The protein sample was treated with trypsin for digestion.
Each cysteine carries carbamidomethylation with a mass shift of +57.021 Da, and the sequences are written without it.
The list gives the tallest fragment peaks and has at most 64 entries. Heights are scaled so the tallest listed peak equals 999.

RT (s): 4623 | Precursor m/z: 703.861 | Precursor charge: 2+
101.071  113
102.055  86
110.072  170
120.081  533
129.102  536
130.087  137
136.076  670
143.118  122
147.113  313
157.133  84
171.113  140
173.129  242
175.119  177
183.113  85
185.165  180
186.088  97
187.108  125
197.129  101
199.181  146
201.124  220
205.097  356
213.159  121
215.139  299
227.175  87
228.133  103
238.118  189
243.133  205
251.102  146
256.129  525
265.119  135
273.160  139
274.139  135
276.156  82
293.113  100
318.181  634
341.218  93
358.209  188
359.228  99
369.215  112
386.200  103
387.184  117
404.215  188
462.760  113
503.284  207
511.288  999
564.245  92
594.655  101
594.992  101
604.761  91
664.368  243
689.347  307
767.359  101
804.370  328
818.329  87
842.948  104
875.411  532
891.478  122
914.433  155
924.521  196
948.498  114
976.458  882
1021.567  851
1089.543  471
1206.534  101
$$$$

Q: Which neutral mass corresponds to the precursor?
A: The value is 1405.707 Da, the product of (m/z − 1.00728) and 2.

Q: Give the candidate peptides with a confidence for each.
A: FGILTADGEVQEK
Estimated probability: 0.99
Alternative assignments: none found

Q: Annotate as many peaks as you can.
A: 101.071 = imm. Q; 102.055 = imm. E; 120.081 = imm. F; 129.102 = y1-H2O; 130.087 = y1-NH3; 147.113 = y1; 205.097 = b2; 276.156 = y2; 318.181 = b3; 386.200 = y3-H2O; 387.184 = y3-NH3; 404.215 = y3; 503.284 = y4; 689.347 = y6; 804.370 = y7; 875.411 = y8; 976.458 = y9; 1089.543 = y10

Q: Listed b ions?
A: b2 and b3.